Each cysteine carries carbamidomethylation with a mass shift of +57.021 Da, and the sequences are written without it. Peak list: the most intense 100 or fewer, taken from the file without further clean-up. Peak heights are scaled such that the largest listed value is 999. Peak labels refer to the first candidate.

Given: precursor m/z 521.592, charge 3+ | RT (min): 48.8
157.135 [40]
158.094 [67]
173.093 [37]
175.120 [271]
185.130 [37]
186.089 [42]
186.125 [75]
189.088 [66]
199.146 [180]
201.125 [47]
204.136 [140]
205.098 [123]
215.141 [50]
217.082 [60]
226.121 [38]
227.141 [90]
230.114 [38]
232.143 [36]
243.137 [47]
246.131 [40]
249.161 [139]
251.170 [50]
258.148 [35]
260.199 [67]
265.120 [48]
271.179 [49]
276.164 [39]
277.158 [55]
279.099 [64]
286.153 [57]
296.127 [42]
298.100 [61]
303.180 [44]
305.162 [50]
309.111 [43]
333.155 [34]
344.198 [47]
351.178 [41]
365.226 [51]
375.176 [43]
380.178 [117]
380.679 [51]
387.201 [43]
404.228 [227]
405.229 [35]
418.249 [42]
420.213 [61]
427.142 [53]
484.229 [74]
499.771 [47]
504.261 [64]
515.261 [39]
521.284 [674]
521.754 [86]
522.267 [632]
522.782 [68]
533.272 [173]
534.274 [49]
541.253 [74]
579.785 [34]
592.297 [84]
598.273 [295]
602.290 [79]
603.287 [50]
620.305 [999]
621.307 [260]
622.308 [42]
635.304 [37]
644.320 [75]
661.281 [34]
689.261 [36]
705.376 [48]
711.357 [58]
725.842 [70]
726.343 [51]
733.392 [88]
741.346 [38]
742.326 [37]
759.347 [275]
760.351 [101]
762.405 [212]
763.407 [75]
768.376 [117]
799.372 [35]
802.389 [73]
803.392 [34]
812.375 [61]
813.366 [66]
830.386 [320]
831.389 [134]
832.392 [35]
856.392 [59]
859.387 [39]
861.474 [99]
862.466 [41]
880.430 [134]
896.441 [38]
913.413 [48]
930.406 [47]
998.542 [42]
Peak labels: y1 +R at 175.120 | y2 +Q at 303.180 | y3 +T at 404.228 | y4 +E at 533.272 | y5 +S at 620.305 | y6 +I at 733.392 | b3 +KNT at 344.198 | b5 +FH(+15.99) at 644.320 | b6 +D at 759.347 | b6^2+ at 380.178 | b7 +A at 830.386 | y1-17 at 158.094 | y2-17 at 286.153 | y3-17 at 387.201 | y4-18 at 515.261 | y5-18 at 602.290 | b2-17 at 226.121 | b6-17 at 742.326 | b7-18 at 812.375 | b7-17 at 813.366 | a7 at 802.389 | internal-AI-28 at 157.135 | internal-AI at 185.130 | internal-SE-28 at 189.088 | internal-IS at 201.125 | internal-SE at 217.082 | internal-TQ at 230.114 | b6^2+ isotope at 380.679 | y3 isotope at 405.229 | y4 isotope at 534.274 | y5 isotope at 621.307 | y5 2nd isotope at 622.308 | b6 isotope at 760.351 | a7 isotope at 803.392 | b7 isotope at 831.389 | b7 2nd isotope at 832.392
Potential peptides:
1. KNTFH(+15.99)DAISETQR, 90%
Modified residues: oxidation on H5 | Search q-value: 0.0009 | Species: Bombyx mori | Observed mass: 1561.754 Da | Residues whose order the peaks leave open: K1-T3, F4-H5

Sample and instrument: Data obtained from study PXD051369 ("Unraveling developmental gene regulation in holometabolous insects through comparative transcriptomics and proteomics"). In terms of species, the sample is from Bombyx mori. The sample: material: whole animal; time: egg, freshly laid (white); stage: egg. Digest: trypsin. Instrument: Orbitrap Exploris 480 (fragmentation by HCD).